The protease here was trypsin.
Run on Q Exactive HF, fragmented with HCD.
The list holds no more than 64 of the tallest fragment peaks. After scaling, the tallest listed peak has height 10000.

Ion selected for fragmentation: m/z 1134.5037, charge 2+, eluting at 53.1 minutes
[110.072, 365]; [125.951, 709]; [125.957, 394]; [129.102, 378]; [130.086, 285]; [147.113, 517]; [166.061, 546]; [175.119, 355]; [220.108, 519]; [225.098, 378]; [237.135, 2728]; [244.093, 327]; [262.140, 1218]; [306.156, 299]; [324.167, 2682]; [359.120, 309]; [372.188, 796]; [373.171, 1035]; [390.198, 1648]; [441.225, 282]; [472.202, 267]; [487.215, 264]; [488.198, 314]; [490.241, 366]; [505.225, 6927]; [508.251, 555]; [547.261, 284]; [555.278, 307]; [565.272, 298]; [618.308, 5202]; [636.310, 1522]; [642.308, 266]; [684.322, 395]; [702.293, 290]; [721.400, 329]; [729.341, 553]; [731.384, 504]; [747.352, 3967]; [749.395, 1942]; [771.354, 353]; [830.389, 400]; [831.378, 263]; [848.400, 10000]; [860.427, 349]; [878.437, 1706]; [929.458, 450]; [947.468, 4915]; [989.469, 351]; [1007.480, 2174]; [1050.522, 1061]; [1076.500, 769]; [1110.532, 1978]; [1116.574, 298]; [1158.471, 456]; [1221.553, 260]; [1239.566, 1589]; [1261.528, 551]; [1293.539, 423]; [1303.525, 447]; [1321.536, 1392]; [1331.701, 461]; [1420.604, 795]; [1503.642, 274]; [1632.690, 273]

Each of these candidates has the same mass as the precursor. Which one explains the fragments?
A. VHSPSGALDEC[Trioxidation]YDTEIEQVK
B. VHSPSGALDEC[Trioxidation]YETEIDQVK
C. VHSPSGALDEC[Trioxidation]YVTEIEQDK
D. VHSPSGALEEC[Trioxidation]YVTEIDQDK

Answer: D, VHSPSGALEEC[Trioxidation]YVTEIDQDK.

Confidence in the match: 0.90
Peak annotations:
848.400 → y7
505.225 → y4
618.308 → y5
947.468 → y8
747.352 → y6
237.135 → b2
324.167 → b3
1007.480 → b10
1110.532 → y9
749.395 → b8
878.437 → b9
390.198 → y3
636.310 → b7
1321.536 → b12
262.140 → y2
373.171 → y3-NH3
372.188 → y3-H2O
1420.604 → b13
508.251 → b5
729.341 → y6-H2O
1261.528 → y10
147.113 → y1
731.384 → b8-H2O
1158.471 → b11
929.458 → y8-H2O
1303.525 → b12-H2O
1293.539 → a12
830.389 → y7-H2O
129.102 → y1-H2O
225.098 → int HS
490.241 → b5-H2O
110.072 → H immonium
989.469 → b10-H2O
860.427 → b9-H2O
721.400 → a8
244.093 → int DQ
488.198 → y4-NH3
359.120 → int DQD
555.278 → int PSGALE
306.156 → b3-H2O
565.272 → b6
130.086 → y1-NH3
547.261 → b6-H2O
1503.642 → b14-H2O
1632.690 → y13
472.202 → int IDQD
487.215 → y4-H2O
831.378 → y7-NH3